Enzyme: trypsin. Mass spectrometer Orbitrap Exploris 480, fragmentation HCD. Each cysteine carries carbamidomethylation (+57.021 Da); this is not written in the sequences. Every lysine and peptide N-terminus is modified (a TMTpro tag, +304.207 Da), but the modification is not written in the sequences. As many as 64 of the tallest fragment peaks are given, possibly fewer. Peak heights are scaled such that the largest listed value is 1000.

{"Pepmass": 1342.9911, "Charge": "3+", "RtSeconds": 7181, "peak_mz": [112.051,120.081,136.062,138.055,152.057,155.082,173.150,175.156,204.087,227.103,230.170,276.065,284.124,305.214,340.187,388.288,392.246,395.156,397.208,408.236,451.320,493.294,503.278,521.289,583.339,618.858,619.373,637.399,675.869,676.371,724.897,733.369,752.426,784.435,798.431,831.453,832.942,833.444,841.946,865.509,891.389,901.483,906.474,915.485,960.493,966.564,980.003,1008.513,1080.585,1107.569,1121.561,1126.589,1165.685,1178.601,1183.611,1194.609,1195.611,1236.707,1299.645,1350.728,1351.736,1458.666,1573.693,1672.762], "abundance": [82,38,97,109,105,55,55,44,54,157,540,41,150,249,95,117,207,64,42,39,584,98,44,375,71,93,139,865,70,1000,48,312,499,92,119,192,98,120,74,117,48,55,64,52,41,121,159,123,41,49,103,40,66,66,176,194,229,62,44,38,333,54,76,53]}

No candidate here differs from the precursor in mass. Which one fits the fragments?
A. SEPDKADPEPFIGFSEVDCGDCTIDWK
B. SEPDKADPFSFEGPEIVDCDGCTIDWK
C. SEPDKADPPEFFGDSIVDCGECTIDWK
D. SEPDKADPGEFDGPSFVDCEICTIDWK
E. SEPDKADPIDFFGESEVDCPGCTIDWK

B, SEPDKADPFSFEGPEIVDCDGCTIDWK.

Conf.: high
Fragment annotation: {"120.08": "F immonium", "155.08": "int. GP", "227.10": "int. EP", "276.07": "int. DC", "284.12": "int. ADP", "305.21": "cleaved tag", "340.19": "int. PEI", "392.25": "b1", "397.21": "int. GPEI", "451.32": "y1", "493.29": "a2", "503.28": "b2-18", "521.29": "b2", "583.34": "b5(2+)", "618.86": "b6(2+)", "619.37": "int. DKA", "637.40": "y2", "676.37": "b7(2+)", "724.90": "b8(2+)", "733.37": "b4", "752.43": "y3", "798.43": "b9(2+)", "831.45": "int. PDKAD", "832.94": "b10-18(2+)", "833.44": "b10-18(2+)+i", "841.95": "b10(2+)", "865.51": "y4", "906.47": "b11-18(2+)", "915.49": "b11(2+)", "966.56": "y5", "980.00": "b12(2+)", "1008.51": "b13(2+)", "1121.56": "b15(2+)", "1126.59": "y6", "1183.61": "y7", "1236.71": "b6", "1351.74": "b7", "1458.67": "y9", "1573.69": "y10", "1672.76": "y11"}